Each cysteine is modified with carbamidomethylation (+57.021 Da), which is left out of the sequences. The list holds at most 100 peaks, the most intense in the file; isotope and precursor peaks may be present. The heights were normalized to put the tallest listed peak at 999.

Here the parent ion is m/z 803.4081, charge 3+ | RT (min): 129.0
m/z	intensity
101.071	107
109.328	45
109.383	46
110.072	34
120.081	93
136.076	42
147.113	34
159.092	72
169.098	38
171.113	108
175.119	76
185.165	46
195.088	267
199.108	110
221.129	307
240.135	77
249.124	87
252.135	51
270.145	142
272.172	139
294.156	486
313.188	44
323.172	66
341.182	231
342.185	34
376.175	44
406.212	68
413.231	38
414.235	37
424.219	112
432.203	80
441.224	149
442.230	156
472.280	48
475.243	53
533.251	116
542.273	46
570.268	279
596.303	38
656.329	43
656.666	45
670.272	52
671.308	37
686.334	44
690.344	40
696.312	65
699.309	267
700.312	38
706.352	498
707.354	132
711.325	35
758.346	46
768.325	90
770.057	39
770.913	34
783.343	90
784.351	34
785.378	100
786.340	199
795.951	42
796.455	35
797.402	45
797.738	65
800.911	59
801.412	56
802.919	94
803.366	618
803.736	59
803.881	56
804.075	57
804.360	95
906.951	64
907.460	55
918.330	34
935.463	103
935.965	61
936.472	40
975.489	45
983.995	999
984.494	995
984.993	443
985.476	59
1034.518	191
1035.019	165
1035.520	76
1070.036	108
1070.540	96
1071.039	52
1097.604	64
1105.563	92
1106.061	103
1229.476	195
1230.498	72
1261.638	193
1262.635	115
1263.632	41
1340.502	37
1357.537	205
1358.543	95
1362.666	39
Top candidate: TPAATPGPTSRPPWAVDPSFAER
Assignment confidence: 99%
Modified residues: none
Formula: C108H162N30O33
Intensity explained: 49%
Bond coverage: 9 of 22
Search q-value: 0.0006
Taxon: Gallus gallus
Order taken from the database: T1-P2, P8-R11, P12-D17, P18-E22
Peak identities:
m/z 983.995: y18^2
m/z 984.494: y18^2+i
m/z 706.352: y6
m/z 984.993: y18^2+2i
m/z 341.182: b4
m/z 1034.518: y19^2
m/z 1035.019: y19^2+i
m/z 442.230: b5
m/z 270.145: b3
m/z 707.354: y6+i
m/z 424.219: b5-18
m/z 199.108: b2
m/z 1070.036: y20^2
m/z 171.113: a2
m/z 935.463: y17^2
m/z 1106.061: y21^2+i
m/z 1070.540: y20^2+i
m/z 120.081: imm. F
m/z 1105.563: y21^2
m/z 240.135: PAA internal
m/z 175.119: y1
m/z 1035.520: y19^2+2i
m/z 159.092: imm. W
m/z 323.172: b4-18
m/z 797.738: parent-18^3+i
m/z 906.951: y16^2
m/z 935.965: y17^2+i
m/z 907.460: y16^2+i
m/z 1071.039: y20^2+2i
m/z 252.135: b3-18
m/z 797.402: parent-18^3
m/z 686.334: y12^2
m/z 313.188: a4
m/z 936.472: y17^2+2i
m/z 596.303: b7
m/z 414.235: a5
m/z 342.185: b4+i

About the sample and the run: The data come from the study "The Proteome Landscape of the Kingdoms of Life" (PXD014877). Conditions of this sample: organism: Gallus gallus; fraction: high-pH fraction 7. Proteins were digested with trypsin. For these measurements the instrument was Q Exactive and fragmentation was done by HCD.